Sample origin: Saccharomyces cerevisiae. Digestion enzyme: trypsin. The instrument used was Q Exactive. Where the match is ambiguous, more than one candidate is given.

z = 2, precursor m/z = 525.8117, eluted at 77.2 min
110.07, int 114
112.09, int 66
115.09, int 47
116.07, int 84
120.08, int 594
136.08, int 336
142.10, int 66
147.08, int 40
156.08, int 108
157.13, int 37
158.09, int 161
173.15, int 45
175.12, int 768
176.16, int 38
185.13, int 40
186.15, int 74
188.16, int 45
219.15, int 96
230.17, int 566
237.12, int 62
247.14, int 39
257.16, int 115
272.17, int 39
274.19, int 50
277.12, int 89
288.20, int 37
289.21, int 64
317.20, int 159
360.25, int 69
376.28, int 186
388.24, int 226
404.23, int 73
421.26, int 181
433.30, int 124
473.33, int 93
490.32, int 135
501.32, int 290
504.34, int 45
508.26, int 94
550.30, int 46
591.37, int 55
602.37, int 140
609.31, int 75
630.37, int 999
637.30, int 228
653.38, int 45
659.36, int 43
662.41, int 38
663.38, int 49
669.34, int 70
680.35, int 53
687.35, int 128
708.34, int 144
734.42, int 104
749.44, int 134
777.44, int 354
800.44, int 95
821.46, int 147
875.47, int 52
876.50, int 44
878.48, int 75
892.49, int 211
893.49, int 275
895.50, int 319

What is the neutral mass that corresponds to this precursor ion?
With 1.00728 as the proton mass, (m/z − 1.00728) × 2 = 1049.609 Da.

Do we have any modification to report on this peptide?
Yes, it carries a TMT 6/10/11-plex tag on the N-terminus.

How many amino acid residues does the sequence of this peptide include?
Peptide length = 7 residues.

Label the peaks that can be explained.
112.09 (R-NH3 immonium), 120.08 (F immonium), 157.13 (internal AL-CO), 158.09 (y1-NH3), 175.12 (y1), 185.13 (internal AL), 219.15 (internal FV-CO), 230.17 (whole tag), 247.14 (internal FV), 257.16 (y2-NH3), 274.19 (y2), 277.12 (internal EF), 289.21 (a1), 317.20 (b1), 360.25 (a2), 388.24 (b2), 404.23 (y3-NH3), 421.26 (y3), 473.33 (a3), 501.32 (b3), 550.30 (y4), 602.37 (a4), 630.37 (b4), 663.38 (y5), 734.42 (y6), 749.44 (a5), 777.44 (b5), 876.50 (b6)

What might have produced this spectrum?
[+229.1629]-SALEFVR
Est. probability: 0.99

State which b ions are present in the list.
b1, b2, b3, b4, b5 and b6.

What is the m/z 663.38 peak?
The peak at m/z 663.38 comes from y5, that is, the last 5 residues (LEFVR), charge 1+.